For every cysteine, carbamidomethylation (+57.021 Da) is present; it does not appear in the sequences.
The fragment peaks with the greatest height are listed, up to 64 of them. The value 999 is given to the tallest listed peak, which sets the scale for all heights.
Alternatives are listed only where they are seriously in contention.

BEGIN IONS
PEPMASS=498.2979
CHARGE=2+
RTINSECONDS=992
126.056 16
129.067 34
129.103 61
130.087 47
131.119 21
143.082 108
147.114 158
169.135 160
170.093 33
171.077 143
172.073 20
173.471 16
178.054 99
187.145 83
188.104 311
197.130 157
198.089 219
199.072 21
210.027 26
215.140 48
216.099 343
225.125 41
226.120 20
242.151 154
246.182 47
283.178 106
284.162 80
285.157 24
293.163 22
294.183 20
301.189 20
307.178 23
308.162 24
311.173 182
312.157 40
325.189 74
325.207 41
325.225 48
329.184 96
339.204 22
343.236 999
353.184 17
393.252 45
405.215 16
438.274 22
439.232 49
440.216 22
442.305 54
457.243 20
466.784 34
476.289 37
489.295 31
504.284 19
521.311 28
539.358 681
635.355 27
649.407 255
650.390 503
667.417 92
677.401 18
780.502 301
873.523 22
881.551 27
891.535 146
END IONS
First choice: NTIQPVPVK
How sure: 99%
Also possible: none found
Formula: C45H78N12O13
Theoretical neutral mass: 994.5811 Da
Precursor mass error: +0.1 ppm
Matched intensity: 78%
Backbone bonds with an ion: 8 of 8
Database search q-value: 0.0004
From protein: Putative fructose-biphosphate aldolase (fba, Q1PYR9)
Location: 448-456
Stretches of unproven order: none
Matched peaks: [(343.236, "y3"), (539.358, "y5"), (650.390, "y6-NH3"), (216.099, "b2"), (188.104, "a2"), (780.502, "y7"), (198.089, "b2-H2O"), (311.173, "b3-H2O"), (169.135, "int. PV-CO"), (147.114, "y1"), (197.130, "int. PV"), (242.151, "int. IQ"), (329.184, "b3"), (667.417, "y6"), (187.145, "int. TI-CO"), (325.189, "int. QPV"), (129.103, "y1-H2O"), (442.305, "y4"), (439.232, "b4-H2O"), (325.225, "y3-H2O"), (215.140, "int. TI"), (246.182, "y2"), (130.087, "y1-NH3"), (393.252, "int. PVPV"), (312.157, "b3-NH3"), (489.295, "prec-H2O++"), (881.551, "y8"), (635.355, "b6-H2O"), (339.204, "int. IQP"), (438.274, "int. IQPV"), (440.216, "b4-NH3"), (199.072, "b2-NH3"), (457.243, "b4"), (294.183, "int. PVP"), (301.189, "a3"), (226.120, "int. QP")]

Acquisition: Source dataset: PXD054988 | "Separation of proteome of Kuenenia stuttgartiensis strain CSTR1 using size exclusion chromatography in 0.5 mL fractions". The sample was taken from Candidatus Kuenenia stuttgartensis. Recorded for this sample: run type: fraction series; strain: CSTR1; material: cell extract; extract: size exclusion fraction F18 (0.5 mL); fraction: F18. Proteolysis was carried out with trypsin. The measurements used Orbitrap Fusion as the mass spectrometer and HCD for fragmentation.